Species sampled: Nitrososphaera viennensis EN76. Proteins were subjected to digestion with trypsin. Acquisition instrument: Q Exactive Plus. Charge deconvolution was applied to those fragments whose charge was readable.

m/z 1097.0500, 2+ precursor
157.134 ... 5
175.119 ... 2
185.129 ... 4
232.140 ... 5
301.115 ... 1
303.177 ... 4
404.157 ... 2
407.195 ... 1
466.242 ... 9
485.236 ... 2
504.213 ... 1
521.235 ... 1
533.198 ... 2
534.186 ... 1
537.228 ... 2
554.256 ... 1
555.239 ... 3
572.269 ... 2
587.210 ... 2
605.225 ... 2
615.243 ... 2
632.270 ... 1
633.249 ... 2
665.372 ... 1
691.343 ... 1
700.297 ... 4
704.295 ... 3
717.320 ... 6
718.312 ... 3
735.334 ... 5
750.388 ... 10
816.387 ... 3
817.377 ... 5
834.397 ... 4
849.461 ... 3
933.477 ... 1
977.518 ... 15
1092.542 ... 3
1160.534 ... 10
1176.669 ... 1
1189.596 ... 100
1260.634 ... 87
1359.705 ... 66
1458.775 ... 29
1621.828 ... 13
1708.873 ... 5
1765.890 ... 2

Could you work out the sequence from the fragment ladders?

Precursor m/z 1097.0500 at 2+ works out to 2192.085 Da neutral mass.

y fragments, read from the C-terminus, starting with one water and one proton (19.018):
y1 175.119: +156.101 = R
y2 232.140: +57.021 = G
y3 303.177: +71.037 = A
y4 466.242: +163.065 = Y
y 750.388: +284.146 = a gap that may be F + H, or Q + R (this step gives no order)
y 849.461: +99.073 = V
y 977.518: +128.057 = Q
y 1092.542: +115.024 = D
y 1189.596: +97.054 = P
y 1260.634: +71.038 = A
y 1359.705: +99.071 = V
y 1458.775: +99.070 = V
y 1621.828: +163.053 = Y
y 1708.873: +87.045 = S
y 1765.890: +57.017 = G
Gap between the last y ion and the whole peptide (MH+): 427.20 = an open gap

b series, read from the N-terminus, starting from a proton (1.007):
b2 185.129: +184.122 = a gap that may be A + L/I (this step gives no order)
b 485.236: +300.107 = a gap that may be H + Y, or N + W (this step gives no order)
b 572.269: +87.033 = S
b 735.334: +163.065 = Y
b 834.397: +99.063 = V
b 933.477: +99.080 = V

The complement of y 1765.890 lies 243.08 from b 185.129: a gap that may be D + Q, or E + N, or G + W (this step gives no order)

That gives [gap 184.122][gap 243.08]GSYVVAPDQV[gap 284.146]YAGR; these steps do not settle the rest.

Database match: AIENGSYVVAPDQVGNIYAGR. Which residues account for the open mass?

- AI: calculated 184.121, observed 184.122
- EN: calculated 243.086, observed 243.08
- GNI: calculated 284.148, observed 284.146
Whole peptide: calculated 2192.086 Da, measured 2192.085.

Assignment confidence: 0.99
Peaks accounted for:
1189.596,y11
1260.634,y12
1359.705,y13
1458.775,y14
977.518,y9
1621.828,y15
750.388,y7
466.242,y4
717.320,b7-H2O
1708.873,y16
157.134,a2
232.140,y2
817.377,b8-NH3
735.334,b7
303.177,y3
834.397,b8
185.129,b2
849.461,y8
1092.542,y10
555.239,b6-NH3
718.312,b7-NH3
816.387,b8-H2O
175.119,y1
572.269,b6
485.236,b5
1765.890,y17
554.256,b6-H2O
933.477,b9
407.195,internal GSYV
301.115,internal ENG